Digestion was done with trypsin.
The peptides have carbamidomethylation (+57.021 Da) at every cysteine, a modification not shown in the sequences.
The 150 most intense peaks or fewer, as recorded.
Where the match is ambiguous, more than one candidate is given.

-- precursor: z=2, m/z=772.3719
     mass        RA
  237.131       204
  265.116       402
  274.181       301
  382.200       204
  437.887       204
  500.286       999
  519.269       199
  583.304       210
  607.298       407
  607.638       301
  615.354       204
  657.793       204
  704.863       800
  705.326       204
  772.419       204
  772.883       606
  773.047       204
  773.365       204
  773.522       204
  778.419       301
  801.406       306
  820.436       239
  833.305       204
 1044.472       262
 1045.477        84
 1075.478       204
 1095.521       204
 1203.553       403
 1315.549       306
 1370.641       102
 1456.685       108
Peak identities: 274.181 (y2 +VR) | 500.286 (y4 +PE) | 801.406 (y6 +WD) | 1075.478 (y8 +NC) | 1203.553 (y9 +Q) | 583.304 (b5) | 1044.472 (b8 +CWD) | 657.793 (y10-NH3²⁺) | 1045.477 (b8+i)
Possible peptides:
1. VIQQNCWDPEVR (confidence 99%)
Calculated monoisotopic mass: 1542.7249 Da
Error: +2.8 ppm
Backbone bonds with an ion: 6 of 11
Order not shown by the fragments: V1-Q3, W7-D8, P9-E10, V11-R12